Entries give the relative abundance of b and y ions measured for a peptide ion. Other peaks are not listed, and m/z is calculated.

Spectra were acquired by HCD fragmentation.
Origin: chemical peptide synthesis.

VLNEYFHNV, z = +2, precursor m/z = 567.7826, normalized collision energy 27
213.160   36 b2; 232.129   2 y2; 327.203   8 b3; 369.188   19 y3; 456.245   4 b4
461.706   5 y7++; 509.243   2 b8++; 516.257   16 y4; 518.248   6 y8++; 679.320   22 y5
808.362   18 y6; 922.405   100 y7; 1017.479   1 b8; 1035.489   18 y8

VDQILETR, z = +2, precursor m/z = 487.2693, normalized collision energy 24
175.119   4 y1; 215.103   32 b2; 259.650   4 y4++; 276.167   24 y2; 343.161   59 b3
380.222   23 y6++; 405.209   36 y3; 437.735   6 y7++; 456.245   19 b4; 518.293   100 y4
569.329   4 b5; 631.377   58 y5; 698.372   1 b6; 759.436   35 y6; 874.463   29 y7

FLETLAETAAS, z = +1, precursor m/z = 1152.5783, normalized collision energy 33
177.087   4 y2; 248.124   2 y3; 261.160   100 b2; 390.202   50 b3; 491.250   51 b4
604.334   18 b5; 675.371   18 b6; 804.414   4 b7; 905.461   3 b8

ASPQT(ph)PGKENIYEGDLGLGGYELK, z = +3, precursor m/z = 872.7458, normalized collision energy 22
147.113   6 y1; 384.188   8 b4; 389.239   5 y3; 602.274   20 b11++; 609.324   15 y5
666.346   59 y6; 683.806   21 b12++; 707.348   25 y13++; 748.327   34 b13++; 776.838   9 b14++
779.430   34 y7; 834.351   34 b15++; 836.451   100 y8; 890.893   35 b16++; 949.535   17 y9
975.946   21 b18++; 1004.457   14 b19++; 1026.518   20 y19++; 1032.967   12 b20++; 1064.562   14 y10
1121.584   45 y11; 1203.541   15 b11; 1235.562   9 b23++; 1250.626   27 y12; 1413.690   17 y13

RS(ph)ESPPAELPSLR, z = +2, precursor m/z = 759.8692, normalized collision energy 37
175.119   47 y1; 288.203   5 y2; 324.107   14 b2; 375.235   4 y3; 441.756   3 y8++
472.288   29 y4; 490.282   18 y9++; 540.181   11 b4; 585.372   57 y5; 714.414   7 y6
785.452   5 y7; 805.324   2 b7; 882.504   27 y8; 934.367   9 b8; 979.557   100 y9
1047.451   5 b9; 1066.589   39 y10; 1195.632   27 y11

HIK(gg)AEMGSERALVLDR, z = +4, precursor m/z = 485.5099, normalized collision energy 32
175.119   17 y1; 247.148   1 b3++; 251.150   11 b2; 282.666   2 b4++; 290.146   1 y2
347.188   3 b5++; 403.230   8 y3; 421.764   3 y7++; 486.285   9 y8++; 493.288   1 b3
502.298   5 y4; 529.801   13 y9++; 558.312   100 y10++; 563.630   1 y14+++; 564.325   3 b4
623.832   56 y11++; 686.420   3 y6; 688.354   12 y12++; 693.368   7 b5; 719.367   2 b12++
723.872   7 y13++; 844.941   1 y14++

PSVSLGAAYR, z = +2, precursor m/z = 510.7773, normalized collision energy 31
175.119   16 y1; 185.092   50 b2; 284.160   16 b3; 338.182   3 y2; 371.193   14 b4
409.219   6 y3; 480.257   8 y4; 484.277   4 b5; 537.278   75 y5; 650.362   32 y6
683.372   1 b8; 737.394   100 y7; 836.462   56 y8; 923.495   69 y9

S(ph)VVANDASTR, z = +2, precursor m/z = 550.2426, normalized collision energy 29
175.119   5 y1; 267.074   9 b2; 276.167   1 y2; 332.156   1 y6++; 363.199   6 y3
366.142   11 b3; 417.209   10 y8++; 434.236   11 y4; 549.263   13 y5; 663.306   40 y6
734.343   100 y7; 833.411   43 y8; 932.480   1 y9

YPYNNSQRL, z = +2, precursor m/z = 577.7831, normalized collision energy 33
261.123   30 b2; 288.203   4 y2; 416.262   5 y3; 424.187   4 b3; 447.725   4 y7++
496.251   100 y8++; 503.294   15 y4; 512.236   2 b8++; 538.230   2 b4; 617.337   25 y5
731.379   82 y6; 894.443   99 y7; 991.496   35 y8

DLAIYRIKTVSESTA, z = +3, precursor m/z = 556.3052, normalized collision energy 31
191.103   48 y2; 229.118   100 b2; 278.135   4 y3; 300.155   82 b3; 413.239   15 b4
494.209   2 y5; 537.819   2 b9++; 576.303   2 b5; 587.353   2 b10++; 627.838   6 y11++
630.869   4 b11++; 684.380   13 y12++; 695.390   6 b12++; 719.899   47 y13++; 732.404   9 b6
738.906   9 b13++; 789.430   3 b14++; 845.488   11 b7; 973.583   3 b8; 1074.631   1 b9
1173.699   2 b10

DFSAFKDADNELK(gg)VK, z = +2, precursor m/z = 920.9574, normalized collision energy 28
147.113   15 y1; 246.181   36 y2; 263.103   25 b2; 350.135   25 b3; 421.172   34 b4
488.319   40 y3; 568.240   25 b5; 601.403   22 y4; 637.341   27 y10++; 696.335   7 b6
710.875   35 y11++; 730.446   11 y5; 746.394   22 y12++; 789.910   50 y13++; 798.370   9 b13++
811.362   28 b7; 844.489   51 y6; 847.905   11 b14++; 863.444   48 y14++; 882.399   16 b8
959.516   24 y7; 997.426   38 b9; 1030.553   38 y8; 1145.580   100 y9; 1240.512   15 b11
1273.675   56 y10; 1353.596   23 b12; 1420.743   25 y11; 1491.780   7 y12; 1595.734   9 b13

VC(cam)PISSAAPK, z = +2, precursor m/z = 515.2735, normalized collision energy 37
147.113   11 y1; 244.166   71 y2; 260.106   45 b2; 315.203   24 y3; 385.724   23 y8++
386.240   12 y4; 465.739   7 y9++; 473.272   12 y5; 560.304   61 y6; 673.388   23 y7
770.441   100 y8

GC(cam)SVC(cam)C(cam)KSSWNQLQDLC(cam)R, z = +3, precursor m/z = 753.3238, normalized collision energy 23
175.119   10 y1; 218.059   27 b2; 305.091   8 b3; 335.150   9 y2; 346.163   4 y5++
402.705   5 y6++; 404.160   5 b4; 448.234   16 y3; 466.735   5 y7++; 523.756   4 y8++
563.261   40 y4; 616.796   6 y9++; 663.755   9 b11++; 691.319   100 y5; 727.784   45 b12++
767.875   17 y12++; 784.326   35 b13++; 804.403   66 y6; 847.891   32 y13++; 927.906   85 y14++
932.462   16 y7; 977.440   39 y15++; 1020.956   87 y16++; 1026.380   8 b9; 1046.505   23 y8